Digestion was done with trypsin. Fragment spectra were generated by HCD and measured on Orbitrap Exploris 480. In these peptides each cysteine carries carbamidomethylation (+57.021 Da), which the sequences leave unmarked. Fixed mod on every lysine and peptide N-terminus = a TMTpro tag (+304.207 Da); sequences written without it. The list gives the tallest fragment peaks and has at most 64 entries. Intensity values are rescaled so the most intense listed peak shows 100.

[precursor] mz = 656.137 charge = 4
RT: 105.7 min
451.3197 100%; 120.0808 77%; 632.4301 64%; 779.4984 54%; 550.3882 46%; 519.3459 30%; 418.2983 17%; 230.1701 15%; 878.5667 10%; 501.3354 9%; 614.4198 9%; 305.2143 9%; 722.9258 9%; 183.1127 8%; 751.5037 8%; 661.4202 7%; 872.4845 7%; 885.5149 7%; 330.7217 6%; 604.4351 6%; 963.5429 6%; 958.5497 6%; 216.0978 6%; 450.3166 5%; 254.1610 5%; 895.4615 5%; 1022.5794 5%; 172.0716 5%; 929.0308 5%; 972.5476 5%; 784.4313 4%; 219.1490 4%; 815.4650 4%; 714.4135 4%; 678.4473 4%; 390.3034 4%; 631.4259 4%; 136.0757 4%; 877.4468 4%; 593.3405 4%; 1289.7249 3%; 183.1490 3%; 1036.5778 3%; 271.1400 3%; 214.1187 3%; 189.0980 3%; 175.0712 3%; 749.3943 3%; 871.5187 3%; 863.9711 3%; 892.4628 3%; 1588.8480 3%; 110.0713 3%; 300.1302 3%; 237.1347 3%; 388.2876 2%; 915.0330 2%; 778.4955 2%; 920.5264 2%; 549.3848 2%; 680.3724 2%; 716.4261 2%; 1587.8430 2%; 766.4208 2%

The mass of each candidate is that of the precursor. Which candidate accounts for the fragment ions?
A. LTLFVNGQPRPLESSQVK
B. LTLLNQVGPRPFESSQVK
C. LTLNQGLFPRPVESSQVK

Which one? A, LTLFVNGQPRPLESSQVK. Ion matches (b and y): 15 for A, 10 for B and 11 for C.

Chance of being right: 99%
Annotation: 120.0808 (imm(F)) | 172.0716 (internal NG) | 175.0712 (internal SS) | 214.1187 (internal VN) | 216.0978 (internal SQ) | 254.1610 (internal PR) | 271.1400 (internal VNG) | 300.1302 (internal NGQ) | 305.2143 (intact tag) | 390.3034 (a1) | 418.2983 (b1) | 451.3197 (y1) | 501.3354 (b2-H2O) | 519.3459 (b2) | 550.3882 (y2) | 593.3405 (internal PRPLE) | 604.4351 (a3) | 614.4198 (b3-H2O) | 632.4301 (b3) | 661.4202 (y3-NH3) | 678.4473 (y3) | 680.3724 (internal PRPLES) | 714.4135 (y10-NH3^2+) | 722.9258 (y10^2+) | 751.5037 (a4) | 779.4984 (b4) | 815.4650 (y12^2+) | 863.9711 (y13-NH3^2+) | 872.4845 (y13^2+) | 878.5667 (b5) | 885.5149 (b13^2+) | 920.5264 (b14-NH3^2+) | 929.0308 (b14^2+) | 963.5429 (y6-H2O) | 972.5476 (b15^2+) | 1036.5778 (b16^2+)